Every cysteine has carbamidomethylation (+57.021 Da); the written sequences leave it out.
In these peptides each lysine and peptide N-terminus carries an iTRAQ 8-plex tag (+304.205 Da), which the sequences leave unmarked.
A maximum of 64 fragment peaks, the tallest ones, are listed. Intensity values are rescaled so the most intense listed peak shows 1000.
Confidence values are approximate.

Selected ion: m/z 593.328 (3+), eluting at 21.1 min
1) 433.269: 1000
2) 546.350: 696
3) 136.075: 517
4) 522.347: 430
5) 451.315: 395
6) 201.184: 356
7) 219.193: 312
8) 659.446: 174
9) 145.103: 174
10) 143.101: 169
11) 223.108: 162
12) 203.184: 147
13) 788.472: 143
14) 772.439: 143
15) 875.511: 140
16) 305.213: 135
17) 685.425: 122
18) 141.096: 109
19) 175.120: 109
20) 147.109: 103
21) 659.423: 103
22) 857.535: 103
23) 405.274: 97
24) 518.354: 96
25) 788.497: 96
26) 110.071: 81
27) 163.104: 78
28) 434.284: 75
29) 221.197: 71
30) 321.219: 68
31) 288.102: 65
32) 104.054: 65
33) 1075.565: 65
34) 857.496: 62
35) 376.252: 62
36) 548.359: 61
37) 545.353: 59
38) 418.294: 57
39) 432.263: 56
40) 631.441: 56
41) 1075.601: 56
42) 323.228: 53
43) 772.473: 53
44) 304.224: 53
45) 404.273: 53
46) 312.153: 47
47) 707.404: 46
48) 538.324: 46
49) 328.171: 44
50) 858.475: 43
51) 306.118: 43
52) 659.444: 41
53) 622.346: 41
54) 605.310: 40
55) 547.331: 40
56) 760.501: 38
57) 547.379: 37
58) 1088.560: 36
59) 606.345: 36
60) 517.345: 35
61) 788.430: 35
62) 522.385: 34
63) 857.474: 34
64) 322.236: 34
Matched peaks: y1 +K 451.315 | y2 +A 522.347 | y3 +Y 685.425 | y4 +S 772.439 | b1 +Q 433.269 | b2 +I 546.350 | b3 +I 659.444 | b4 +E 788.472 | b5 +S 875.511 | y1-17 434.284 | b5-18 857.496 | b5-17 858.475 | b7-18 1075.565 | a1 405.274 | a2 518.354 | a3 631.441 | immonium M 104.054 | immonium Y 136.075 | tag ion 305.213
Ranked matches:
* QIIESMSYAK [confident, 99%]
PTMs: only the fixed ones
Molecular formula: C65[13C]14H132N18[15N]2O23S
Calculated mass: 1776.9905 Da
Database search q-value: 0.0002
Order not shown by the fragments: none

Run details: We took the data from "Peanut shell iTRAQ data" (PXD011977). Sample source (organism): Arachis hypogaea. Conditions of this sample: run type: fraction series; material: shell; extract: high-pH reversed-phase peptide fraction; itraq channels: mixed treatment conditions. Protease used: trypsin. The measurements were made on TripleTOF 5600.